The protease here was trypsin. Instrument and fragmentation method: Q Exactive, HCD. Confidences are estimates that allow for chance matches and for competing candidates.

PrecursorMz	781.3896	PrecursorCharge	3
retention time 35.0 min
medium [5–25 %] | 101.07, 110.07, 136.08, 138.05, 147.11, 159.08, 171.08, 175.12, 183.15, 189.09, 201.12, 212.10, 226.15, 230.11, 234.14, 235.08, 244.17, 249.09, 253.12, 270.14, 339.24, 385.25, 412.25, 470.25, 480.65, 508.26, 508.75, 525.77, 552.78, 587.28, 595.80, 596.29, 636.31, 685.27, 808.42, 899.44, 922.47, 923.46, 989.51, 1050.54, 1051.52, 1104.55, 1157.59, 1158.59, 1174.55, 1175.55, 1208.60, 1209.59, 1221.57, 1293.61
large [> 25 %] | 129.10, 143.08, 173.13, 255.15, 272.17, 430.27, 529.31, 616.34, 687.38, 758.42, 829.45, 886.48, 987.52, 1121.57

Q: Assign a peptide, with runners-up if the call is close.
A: KPLGPNNSNQASM(ox)TGAAASGSLPR
Confidence: 99%

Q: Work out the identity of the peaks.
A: y1+ 175.12, y2+ 272.17, y3+ 385.25, y5+ 529.31, y6+ 616.34, y7+ 687.38, y8+ 758.42, y9+ 829.45, y10+ 886.48, y11+ 987.52, b2+ 226.15, b3+ 339.24, b9+ 922.47, b10+ 1050.54, b10++ 525.77, b11+ 1121.57, b12+ 1208.60, y2-NH3+ 255.15, y13-CH4SO+ 1157.59, b11-NH3+ 1104.55, b11-NH3++ 552.78, b12-H2O++ 595.80, b12-NH3++ 596.29, internal AA 143.08, internal AS 159.08, internal SL-CO 173.13, internal SL 201.12, internal PN 212.10, internal TGA 230.11, internal SM(ox) 235.08, internal M(ox)T 249.09, immonium Q 101.07, y13-CH4SO+ isotope 1158.59

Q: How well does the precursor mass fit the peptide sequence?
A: Referenced to the computed m/z of 781.3888, the error is +1.1 ppm.

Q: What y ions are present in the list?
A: y1, y2, y3, y5, y6, y7, y8, y9, y10 and y11.